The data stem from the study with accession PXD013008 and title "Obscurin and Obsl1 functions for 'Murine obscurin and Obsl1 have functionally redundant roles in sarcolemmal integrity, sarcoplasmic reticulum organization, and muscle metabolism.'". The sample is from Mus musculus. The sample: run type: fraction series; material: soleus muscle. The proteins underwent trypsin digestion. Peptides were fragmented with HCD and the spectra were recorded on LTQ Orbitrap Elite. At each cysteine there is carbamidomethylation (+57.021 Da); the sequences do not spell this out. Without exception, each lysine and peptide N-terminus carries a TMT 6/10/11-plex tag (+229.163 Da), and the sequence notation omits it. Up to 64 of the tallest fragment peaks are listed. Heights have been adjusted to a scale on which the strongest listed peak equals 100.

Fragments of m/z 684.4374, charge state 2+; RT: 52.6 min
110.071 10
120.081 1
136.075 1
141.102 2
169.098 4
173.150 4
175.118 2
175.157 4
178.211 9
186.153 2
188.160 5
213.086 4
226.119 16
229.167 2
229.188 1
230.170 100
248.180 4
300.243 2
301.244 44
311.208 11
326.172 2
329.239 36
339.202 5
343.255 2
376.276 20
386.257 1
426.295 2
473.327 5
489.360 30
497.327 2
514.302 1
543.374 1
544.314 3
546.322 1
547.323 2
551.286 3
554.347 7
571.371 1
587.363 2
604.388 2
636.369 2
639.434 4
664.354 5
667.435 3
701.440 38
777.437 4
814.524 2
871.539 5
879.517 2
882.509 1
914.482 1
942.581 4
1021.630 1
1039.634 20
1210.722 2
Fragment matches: y1 376.276 | y2 489.360 | y3 604.388 | y4 701.440 | y5 814.524 | y6 871.539 | y7 942.581 | y8 1039.634 | b1 329.239 | b2 426.295 | b3 497.327 | b4 554.347 | b5 667.435 | b7 879.517 | y3-NH3 587.363 | y8-H2O 1021.630 | a1 301.244 | int PA-CO 141.102 | int PA 169.098 | int PD 213.086 | int PAG 226.119 | int LPD 326.172 | int PAGL 339.202 | int PAGLPD 551.286 | whole tag 230.170
Call: VPAGLPDLK [0.99]
Modified residues: only the fixed ones
Matched intensity: 79%
Backbone bonds with an ion: 8 of 8
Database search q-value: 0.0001
Protein: Biglycan (Bgn, P28653)
Residues: 293-301
Measured neutral mass: 1366.860 Da
Order not fixed by the main ion series: none